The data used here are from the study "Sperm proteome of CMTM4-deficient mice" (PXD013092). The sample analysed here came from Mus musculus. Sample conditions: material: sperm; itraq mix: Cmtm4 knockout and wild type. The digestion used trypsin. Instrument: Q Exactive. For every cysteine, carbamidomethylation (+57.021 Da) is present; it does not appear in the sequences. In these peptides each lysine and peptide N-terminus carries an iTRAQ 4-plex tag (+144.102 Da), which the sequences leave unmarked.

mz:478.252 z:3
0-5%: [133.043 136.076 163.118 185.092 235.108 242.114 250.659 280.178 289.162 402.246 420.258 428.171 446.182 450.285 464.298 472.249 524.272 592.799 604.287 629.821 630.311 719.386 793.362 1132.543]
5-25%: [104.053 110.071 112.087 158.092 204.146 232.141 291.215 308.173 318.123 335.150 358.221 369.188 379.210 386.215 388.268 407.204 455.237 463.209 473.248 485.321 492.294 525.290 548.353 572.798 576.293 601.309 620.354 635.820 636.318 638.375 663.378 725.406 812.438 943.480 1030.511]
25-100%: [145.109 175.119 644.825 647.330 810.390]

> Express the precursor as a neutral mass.
1431.734 Da; that is (m/z − 1.00728) times 3.

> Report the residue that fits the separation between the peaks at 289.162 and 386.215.
The gap amounts to 97.053; the matching residue is proline (P) at residue mass 97.053.

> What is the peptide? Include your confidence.
SGPSMSSLRPNR (confident)

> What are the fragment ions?
175.119: y1, 601.309: y11++, 232.141: b1, 289.162: b2, 386.215: b3, 473.248: b4, 604.287: b5, 524.272: b9++, 572.798: b10++, 629.821: b11++, 158.092: y1-NH3, 369.188: y3-NH3, 525.290: y4-NH3, 638.375: y5-NH3, 725.406: y6-NH3, 812.438: y7-NH3, 943.480: y8-NH3, 592.799: y11-NH3++, 455.237: b4-H2O, 1030.511: b9-NH3, 204.146: a1, 358.221: a3, 576.293: a5, 472.249: p-H2O+++, 242.114: int(GPS), 104.053: Imm-M, 112.087: Imm-R-NH3, 145.109: tag ion

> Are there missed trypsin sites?
No.

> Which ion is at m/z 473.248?
The ion at m/z 473.248 is b4, corresponding to the first 4 residues (SGPS), charge 1+.

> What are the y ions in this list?
y1 and y11.

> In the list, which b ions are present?
b1, b2, b3, b4, b5, b9, b10 and b11.